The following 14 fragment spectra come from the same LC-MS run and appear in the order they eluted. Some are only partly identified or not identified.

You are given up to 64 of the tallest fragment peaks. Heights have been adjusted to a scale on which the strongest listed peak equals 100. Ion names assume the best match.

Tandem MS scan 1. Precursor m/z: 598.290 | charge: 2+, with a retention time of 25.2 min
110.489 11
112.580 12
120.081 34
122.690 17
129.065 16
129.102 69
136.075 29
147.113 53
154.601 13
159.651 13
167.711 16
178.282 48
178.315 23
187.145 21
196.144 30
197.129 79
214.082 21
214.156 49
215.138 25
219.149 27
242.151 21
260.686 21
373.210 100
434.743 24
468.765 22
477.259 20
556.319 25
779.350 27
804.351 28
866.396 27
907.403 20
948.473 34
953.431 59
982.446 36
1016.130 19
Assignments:
y1-H2O: 129.102
imm(Y): 136.075
y1: 147.113
a2: 214.156
b2: 242.151
y3: 373.210
y7: 779.350
b8-H2O: 804.351
y8: 866.396
y9: 953.431
Match: QISSGAYDPEK via the M+1 peak
Match confidence: firm, 99%
Other possibilities: none
Molecular formula: C51H79N13O20
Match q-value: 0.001
Measured neutral mass: 1194.565 Da (M+1 peak)
Residues whose order the peaks leave open: Q1-I2, G5-D8, P9-E10

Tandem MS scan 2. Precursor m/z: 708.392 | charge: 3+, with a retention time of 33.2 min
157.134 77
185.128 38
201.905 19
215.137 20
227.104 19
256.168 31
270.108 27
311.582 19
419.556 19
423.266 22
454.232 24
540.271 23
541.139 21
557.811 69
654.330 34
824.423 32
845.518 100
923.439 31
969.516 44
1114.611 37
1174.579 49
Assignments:
a2: 157.134
b2: 185.128
int. EP: 227.104
b3: 256.168
int. PGD: 270.108
y8++: 423.266
y11++: 557.811
y8: 845.518
y20++: 969.516
y11: 1114.611
Match: AIAVNKAGPGEPGDPSKTITAK via the M+1 peak
Match confidence: tentative, 60%
Other possibilities: none
Measured neutral mass: 2122.154 Da (M+1 peak)

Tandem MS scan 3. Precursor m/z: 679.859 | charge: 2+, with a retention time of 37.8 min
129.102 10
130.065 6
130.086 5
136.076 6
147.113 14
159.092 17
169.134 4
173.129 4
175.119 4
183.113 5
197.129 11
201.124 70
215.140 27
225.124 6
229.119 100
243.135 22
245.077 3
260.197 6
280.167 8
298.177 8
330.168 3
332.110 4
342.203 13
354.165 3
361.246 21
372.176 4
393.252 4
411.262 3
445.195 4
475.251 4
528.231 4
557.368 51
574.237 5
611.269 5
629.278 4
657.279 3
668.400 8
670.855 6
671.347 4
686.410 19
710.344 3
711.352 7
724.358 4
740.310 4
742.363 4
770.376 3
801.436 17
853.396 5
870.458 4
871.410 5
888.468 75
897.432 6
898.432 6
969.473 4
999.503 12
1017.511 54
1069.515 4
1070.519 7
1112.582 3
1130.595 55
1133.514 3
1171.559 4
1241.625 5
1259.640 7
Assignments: none made
Match: no reliable match
Measured neutral mass: 1357.703 Da

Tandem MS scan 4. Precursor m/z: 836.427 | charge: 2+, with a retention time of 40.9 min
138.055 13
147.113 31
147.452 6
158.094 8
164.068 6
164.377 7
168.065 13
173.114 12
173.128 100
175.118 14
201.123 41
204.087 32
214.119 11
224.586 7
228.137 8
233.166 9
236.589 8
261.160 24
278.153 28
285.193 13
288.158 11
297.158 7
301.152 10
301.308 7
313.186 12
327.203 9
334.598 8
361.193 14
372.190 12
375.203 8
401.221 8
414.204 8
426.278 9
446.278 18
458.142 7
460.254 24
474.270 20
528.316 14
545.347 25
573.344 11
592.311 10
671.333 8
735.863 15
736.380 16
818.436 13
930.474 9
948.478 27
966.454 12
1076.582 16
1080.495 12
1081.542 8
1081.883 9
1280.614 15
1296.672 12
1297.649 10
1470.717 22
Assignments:
y1: 147.113
a2: 173.128
b2: 201.123
b3: 288.158
int. QLA: 313.186
int. KDQ: 372.190
b5-H2O: 414.204
y5-CH4SO: 528.316
y5: 592.311
y13++: 735.863
y8-H2O: 930.474
y8: 948.478
b9: 966.454
y9: 1076.582
y11: 1296.672
y13: 1470.717
Match: TVSSGYKDQLANLM(ox)K via the M+1 peak
Match confidence: firm, 99%
Other possibilities: none
Molecular formula: C71H119N19O25S
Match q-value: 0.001
Measured neutral mass: 1670.839 Da (M+1 peak)
Residues whose order the peaks leave open: T1-V2, G5-Y6, D8-Q9, A11-M14

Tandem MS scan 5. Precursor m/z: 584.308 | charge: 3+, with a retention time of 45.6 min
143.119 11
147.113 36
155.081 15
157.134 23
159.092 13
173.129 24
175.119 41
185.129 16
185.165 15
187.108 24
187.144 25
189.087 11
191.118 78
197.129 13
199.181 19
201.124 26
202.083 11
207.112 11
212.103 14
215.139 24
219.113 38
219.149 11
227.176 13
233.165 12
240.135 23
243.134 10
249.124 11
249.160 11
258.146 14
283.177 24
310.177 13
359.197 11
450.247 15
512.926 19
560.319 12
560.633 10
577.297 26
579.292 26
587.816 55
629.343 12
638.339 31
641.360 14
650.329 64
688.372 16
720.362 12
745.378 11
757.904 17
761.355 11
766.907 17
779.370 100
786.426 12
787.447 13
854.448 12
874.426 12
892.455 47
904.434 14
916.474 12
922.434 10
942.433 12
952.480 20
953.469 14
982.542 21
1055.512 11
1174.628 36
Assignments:
int. PG: 155.081
y1: 175.119
a2: 191.118
int. IE-CO: 215.139
b2: 219.113
int. IE: 243.134
int. PGK: 283.177
y3: 450.247
y14+++: 560.633
b5: 577.297
y4: 579.292
y10++: 587.816
y5: 650.329
y13-H2O++: 757.904
y6-H2O: 761.355
y13++: 766.907
y6: 779.370
y7: 892.455
y10: 1174.628
Match: AFE(me)KSPGKIEAEQFR
Match confidence: fair, 65%
Other possibilities: AFEK(me)SPGKIEAEQFR [speculative, 20%]
Same sequence; the site is what is uncertain.
Measured neutral mass: 1749.902 Da

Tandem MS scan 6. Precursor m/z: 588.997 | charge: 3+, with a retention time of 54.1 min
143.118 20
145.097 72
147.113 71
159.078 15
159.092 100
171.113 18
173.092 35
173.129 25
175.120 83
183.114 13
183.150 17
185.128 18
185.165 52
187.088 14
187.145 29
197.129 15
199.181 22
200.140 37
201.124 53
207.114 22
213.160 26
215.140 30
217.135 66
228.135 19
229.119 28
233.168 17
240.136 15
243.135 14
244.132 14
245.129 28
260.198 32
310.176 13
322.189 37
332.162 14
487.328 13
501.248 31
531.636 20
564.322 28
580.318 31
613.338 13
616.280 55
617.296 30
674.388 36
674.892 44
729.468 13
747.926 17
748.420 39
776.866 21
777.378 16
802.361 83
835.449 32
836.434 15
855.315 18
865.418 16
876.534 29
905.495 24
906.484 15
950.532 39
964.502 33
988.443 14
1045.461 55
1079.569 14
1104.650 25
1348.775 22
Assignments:
a2: 145.097
y1: 147.113
b2: 173.092
y3++: 187.145
y2: 260.198
y4: 487.328
y12++: 674.388
y12++ isotope: 674.892
y6: 729.468
y13++: 747.926
y7: 876.534
y9: 1104.650
Match: TAPFSGVEVFNKNLLK via the M+1 peak
Match confidence: firm, 99%
Other possibilities: none
Molecular formula: C82H130N20O23
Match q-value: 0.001
Measured neutral mass: 1763.969 Da (M+1 peak)
Residues whose order the peaks leave open: T1-A2, S5-V7, E8-V9, N11-K12

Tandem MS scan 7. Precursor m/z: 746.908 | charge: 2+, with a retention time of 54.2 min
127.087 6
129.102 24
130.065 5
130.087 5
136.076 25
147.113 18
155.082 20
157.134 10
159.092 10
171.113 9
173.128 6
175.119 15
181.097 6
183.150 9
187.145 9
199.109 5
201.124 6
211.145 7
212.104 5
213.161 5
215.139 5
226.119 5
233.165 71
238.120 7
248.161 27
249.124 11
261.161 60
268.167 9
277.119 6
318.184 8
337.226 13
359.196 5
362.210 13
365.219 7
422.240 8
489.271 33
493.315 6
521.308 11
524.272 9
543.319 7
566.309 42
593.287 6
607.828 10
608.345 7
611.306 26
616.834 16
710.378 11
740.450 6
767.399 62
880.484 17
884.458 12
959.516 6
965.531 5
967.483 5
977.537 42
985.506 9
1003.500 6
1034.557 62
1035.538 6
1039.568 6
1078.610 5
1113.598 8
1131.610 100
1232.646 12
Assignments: none made
Match: none found
Measured neutral mass: 1491.801 Da

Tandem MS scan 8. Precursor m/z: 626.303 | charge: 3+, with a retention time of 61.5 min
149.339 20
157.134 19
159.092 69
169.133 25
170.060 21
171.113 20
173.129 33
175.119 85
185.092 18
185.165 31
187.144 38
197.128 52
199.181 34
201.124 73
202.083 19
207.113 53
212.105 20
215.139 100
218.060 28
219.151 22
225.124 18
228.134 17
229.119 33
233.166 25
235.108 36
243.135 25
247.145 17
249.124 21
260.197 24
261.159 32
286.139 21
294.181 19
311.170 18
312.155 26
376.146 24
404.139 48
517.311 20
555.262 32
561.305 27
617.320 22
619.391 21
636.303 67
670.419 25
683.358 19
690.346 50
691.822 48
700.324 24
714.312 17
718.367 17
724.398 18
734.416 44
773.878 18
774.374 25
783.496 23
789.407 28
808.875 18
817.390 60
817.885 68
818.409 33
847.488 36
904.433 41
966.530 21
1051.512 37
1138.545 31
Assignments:
y1: 175.119
y3-H2O++: 212.105
a2: 215.139
b2-H2O: 225.124
b2: 243.135
b3-H2O: 312.155
y4: 555.262
y10++: 636.303
y5: 683.358
y11-NH3++: 691.822
y11++: 700.324
y12++: 773.878
y12++ isotope: 774.374
y13-NH3++: 808.875
y13++: 817.390
y13++ isotope: 817.885
Match: ELSFQSEEDKKNHER via the M+1 peak
Match confidence: firm, 99%
Other possibilities: none
Molecular formula: C78H122N24O30
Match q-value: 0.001
Measured neutral mass: 1875.887 Da (M+1 peak)
Residues whose order the peaks leave open: E1-L2, S6-K10, N12-E14

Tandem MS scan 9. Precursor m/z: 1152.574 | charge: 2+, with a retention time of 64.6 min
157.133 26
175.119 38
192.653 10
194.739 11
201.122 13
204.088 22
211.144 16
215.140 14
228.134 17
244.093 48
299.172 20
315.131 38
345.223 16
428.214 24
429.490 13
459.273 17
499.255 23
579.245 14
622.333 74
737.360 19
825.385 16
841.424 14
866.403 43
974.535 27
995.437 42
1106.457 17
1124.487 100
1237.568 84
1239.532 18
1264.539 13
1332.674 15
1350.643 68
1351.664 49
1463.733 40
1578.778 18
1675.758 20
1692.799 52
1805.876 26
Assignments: none made
Match: none found
Measured neutral mass: 2303.133 Da

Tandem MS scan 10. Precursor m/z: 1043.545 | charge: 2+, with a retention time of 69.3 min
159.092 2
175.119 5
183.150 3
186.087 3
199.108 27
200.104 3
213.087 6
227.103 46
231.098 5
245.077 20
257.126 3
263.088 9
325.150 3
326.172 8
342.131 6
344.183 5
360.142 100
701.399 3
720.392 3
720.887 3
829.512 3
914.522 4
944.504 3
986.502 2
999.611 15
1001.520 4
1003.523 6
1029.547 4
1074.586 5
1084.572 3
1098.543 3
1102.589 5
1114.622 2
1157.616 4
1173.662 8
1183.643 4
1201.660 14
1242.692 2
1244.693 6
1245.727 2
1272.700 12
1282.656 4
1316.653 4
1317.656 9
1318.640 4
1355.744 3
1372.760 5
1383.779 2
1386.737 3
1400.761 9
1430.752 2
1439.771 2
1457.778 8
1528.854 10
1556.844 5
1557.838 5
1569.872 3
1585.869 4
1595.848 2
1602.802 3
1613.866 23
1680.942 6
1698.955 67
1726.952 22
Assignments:
int. QG: 186.087
int. PE-CO: 199.108
int. AQ: 200.104
b2-H2O: 213.087
int. PE: 227.103
b2: 231.098
y2-H2O: 245.077
int. AQG: 257.126
y2: 263.088
b3-H2O: 326.172
y3-H2O: 342.131
b3: 344.183
y3: 360.142
b13-H2O++: 720.392
b13-NH3++: 720.887
b8-NH3: 986.502
b8: 1003.523
b9-H2O: 1084.572
b9: 1102.589
a10: 1173.662
b10-H2O: 1183.643
b10: 1201.660
b11: 1272.700
a12: 1372.760
y13: 1386.737
b12: 1400.761
b13-H2O: 1439.771
b13: 1457.778
a14: 1528.854
b14: 1556.844
b14 isotope: 1557.838
a15: 1585.869
b15-H2O: 1595.848
b15: 1613.866
a16: 1698.955
b16: 1726.952
Match: ETLLQDFRVVAQGVGIPED
Match confidence: firm, 99%
Other possibilities: none
Molecular formula: C92H148N24O31
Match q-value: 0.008
Measured neutral mass: 2085.075 Da
Peptide ends: one end was not made by the enzyme
Residues whose order the peaks leave open: E1-T2, L4-D6, F7-R8, E18-D19

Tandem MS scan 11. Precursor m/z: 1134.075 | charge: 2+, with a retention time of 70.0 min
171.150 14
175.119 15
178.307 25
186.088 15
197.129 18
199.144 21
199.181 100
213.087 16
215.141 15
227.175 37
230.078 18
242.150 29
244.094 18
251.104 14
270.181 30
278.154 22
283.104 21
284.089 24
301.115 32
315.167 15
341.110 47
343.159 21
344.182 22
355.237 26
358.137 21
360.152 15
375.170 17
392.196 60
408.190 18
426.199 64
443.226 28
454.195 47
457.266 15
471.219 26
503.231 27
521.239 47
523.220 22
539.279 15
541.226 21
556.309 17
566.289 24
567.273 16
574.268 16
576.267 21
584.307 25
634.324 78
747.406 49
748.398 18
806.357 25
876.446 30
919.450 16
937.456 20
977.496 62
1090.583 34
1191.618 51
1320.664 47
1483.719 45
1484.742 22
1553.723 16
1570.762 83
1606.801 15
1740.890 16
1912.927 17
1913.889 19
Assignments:
int. QG: 186.088
int. TL-H2O: 197.129
a2: 199.181
int. TL: 215.141
b2: 227.175
int. GDG: 230.078
int. IQ: 242.150
int. EN: 244.094
int. SY: 251.104
y2: 278.154
int. QGD: 301.115
int. GDGI: 343.159
int. ETL: 344.182
b3: 355.237
int. QGDG: 358.137
y3-NH3: 375.170
y3: 392.196
int. LSE(me)I: 457.266
y4-H2O: 503.231
y4: 521.239
a6: 556.309
b6-H2O: 566.289
b6-NH3: 567.273
b6: 584.307
y5: 634.324
y6: 747.406
y16-H2O++: 919.450
y8: 977.496
y9: 1090.583
y10: 1191.618
y11: 1320.664
y12: 1483.719
y13-NH3: 1553.723
y13: 1570.762
y15: 1740.890
y17: 1912.927
Match: IIQGDGISYETLSE(me)ILENMK
Match confidence: fair, 70%
Other possibilities: none
Measured neutral mass: 2266.135 Da

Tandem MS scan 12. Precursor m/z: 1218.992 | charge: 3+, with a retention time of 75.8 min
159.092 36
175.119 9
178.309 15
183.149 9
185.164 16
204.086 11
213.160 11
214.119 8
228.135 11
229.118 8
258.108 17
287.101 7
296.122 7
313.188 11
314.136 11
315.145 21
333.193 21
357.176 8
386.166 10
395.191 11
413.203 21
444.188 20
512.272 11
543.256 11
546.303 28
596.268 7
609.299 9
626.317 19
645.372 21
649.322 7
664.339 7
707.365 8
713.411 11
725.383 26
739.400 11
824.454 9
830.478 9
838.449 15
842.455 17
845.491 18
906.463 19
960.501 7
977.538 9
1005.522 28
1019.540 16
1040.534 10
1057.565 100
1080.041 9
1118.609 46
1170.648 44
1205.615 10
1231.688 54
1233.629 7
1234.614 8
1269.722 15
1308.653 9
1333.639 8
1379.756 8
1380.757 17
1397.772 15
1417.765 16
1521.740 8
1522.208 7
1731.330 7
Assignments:
imm(W): 159.092
a2: 185.164
b2: 213.160
int. VGG: 214.119
int. GGL: 228.135
int. PDT-H2O: 296.122
int. VVN: 313.188
int. PDT: 314.136
y2: 333.193
int. QEV: 357.176
int. PDTV: 413.203
int. WQE: 444.188
int. PDTVV: 512.272
int. WQEV: 543.256
y4: 546.303
int. PDTVVN: 626.317
y5: 645.372
y7: 845.491
y8: 960.501
y18++: 1019.540
y9-NH3: 1040.534
y9: 1057.565
y10: 1170.648
y11: 1269.722
y12-H2O: 1379.756
y12-NH3: 1380.757
y12: 1397.772
Match: IVGGLGREYIIWQEVVDNNVQVLPDTVVNVWK via the M+3 peak
Match confidence: speculative, 35%
Other possibilities: IVGGLGREYIIWQEVVDN(deam)NVQVLPDTVVNVWK via the M+2 peak [speculative, 30%]; IVGGLGREYIIWQEVVDNN(deam)VQVLPDTVVNVWK via the M+2 peak [speculative, 15%]; IVGGLGREYIIWQ(deam)EVVDNNVQVLPDTVVNVWK via the M+2 peak [speculative, 10%]
A deamidated peptide is hard to tell from a heavier isotope of the unmodified one.
Measured neutral mass: 3653.954 Da (M+3 peak)

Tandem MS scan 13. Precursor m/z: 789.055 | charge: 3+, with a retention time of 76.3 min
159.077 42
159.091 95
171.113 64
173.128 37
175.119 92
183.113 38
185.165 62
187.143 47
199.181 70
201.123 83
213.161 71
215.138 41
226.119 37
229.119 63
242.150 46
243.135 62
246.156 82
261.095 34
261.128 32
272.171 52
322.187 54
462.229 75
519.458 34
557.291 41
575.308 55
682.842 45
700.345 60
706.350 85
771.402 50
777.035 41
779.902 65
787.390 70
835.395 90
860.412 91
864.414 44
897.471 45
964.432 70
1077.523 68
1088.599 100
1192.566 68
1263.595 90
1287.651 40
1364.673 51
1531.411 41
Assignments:
y1: 175.119
y2: 246.156
y4: 462.229
b5: 557.291
y5: 575.308
y6: 706.350
y7: 835.395
b8: 860.412
y8: 964.432
y9: 1077.523
y10: 1192.566
y11: 1263.595
b12: 1287.651
Match: KLEGEMATLQADLEEMLSEAR via the M+1 peak
Match confidence: firm, 99%
Other possibilities: none
Molecular formula: C98H166N26O37S2
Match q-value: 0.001
Measured neutral mass: 2364.143 Da (M+1 peak)
Residues whose order the peaks leave open: K1-E5, M6-T8, L9-Q10, S18-E19

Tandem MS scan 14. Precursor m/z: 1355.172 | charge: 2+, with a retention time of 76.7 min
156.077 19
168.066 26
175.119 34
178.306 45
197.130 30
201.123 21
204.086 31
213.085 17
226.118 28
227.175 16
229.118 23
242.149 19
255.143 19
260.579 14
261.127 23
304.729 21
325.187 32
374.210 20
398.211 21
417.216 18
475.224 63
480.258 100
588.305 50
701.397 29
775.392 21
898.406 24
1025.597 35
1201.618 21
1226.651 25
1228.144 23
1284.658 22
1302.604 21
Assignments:
y1: 156.077
a2: 201.123
b2: 229.118
y2: 255.143
int. PQV: 325.187
int. M(ox)LL: 374.210
b4: 475.224
y4: 480.258
b5: 588.305
b6: 701.397
y12: 1302.604
Match: DLVM(ox)LLYETSLLSSGFTLDDPQVH
Match confidence: good, 90%
Other possibilities: none
Molecular formula: C121H189N27O41S
Measured neutral mass: 2708.329 Da
Peptide ends: one end was not made by the enzyme
Residues whose order the peaks leave open: D1-L2, V3-M4, Y7-L12, S13-D20, P21-Q22

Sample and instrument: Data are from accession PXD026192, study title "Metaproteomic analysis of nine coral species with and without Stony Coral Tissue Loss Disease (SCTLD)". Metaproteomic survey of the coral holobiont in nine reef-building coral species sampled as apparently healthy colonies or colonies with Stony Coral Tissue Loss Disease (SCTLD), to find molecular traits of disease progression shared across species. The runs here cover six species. The sample was digested using trypsin. Run on Orbitrap Fusion Lumos.